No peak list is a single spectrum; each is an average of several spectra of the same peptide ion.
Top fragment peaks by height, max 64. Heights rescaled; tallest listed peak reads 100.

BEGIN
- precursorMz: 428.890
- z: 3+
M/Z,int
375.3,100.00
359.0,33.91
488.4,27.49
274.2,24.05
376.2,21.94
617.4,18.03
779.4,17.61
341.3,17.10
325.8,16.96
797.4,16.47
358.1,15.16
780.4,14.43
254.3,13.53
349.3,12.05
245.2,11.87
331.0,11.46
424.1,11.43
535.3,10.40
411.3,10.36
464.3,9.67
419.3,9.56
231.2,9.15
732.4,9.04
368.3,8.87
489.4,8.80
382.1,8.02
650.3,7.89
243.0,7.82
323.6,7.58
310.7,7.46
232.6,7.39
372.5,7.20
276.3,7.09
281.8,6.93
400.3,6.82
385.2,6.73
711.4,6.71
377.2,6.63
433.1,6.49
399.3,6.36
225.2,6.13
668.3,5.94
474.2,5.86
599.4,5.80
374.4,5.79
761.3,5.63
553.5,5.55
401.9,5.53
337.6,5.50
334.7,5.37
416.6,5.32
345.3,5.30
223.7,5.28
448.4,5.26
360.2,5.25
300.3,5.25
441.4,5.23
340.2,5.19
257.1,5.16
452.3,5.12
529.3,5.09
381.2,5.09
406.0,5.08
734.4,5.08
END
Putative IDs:
1. EKHSADEITVR - high
Modifications: none | Calculated mass: 1283.6470 Da | Bond coverage: 5 of 10 | Protein match: FMN-dependent NADH:quinone oxidoreductase (azoR, P41407) | Residues: 31-41 | Organism: Escherichia coli
Fragment annotation:
274.2: y2
375.3: y3
488.4: y4
617.4: y5
732.4: y6
668.3: b6
334.7: b6^2
797.4: b7
399.3: b7^2
464.3: b4-18
650.3: b6-18
325.8: b6-18^2
779.4: b7-18
376.2: y3 13C
489.4: y4 13C

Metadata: The origin of the sample is Escherichia coli. Fragmentation by HCD. Fragment masses are of low resolution, good to about 0.5 m/z.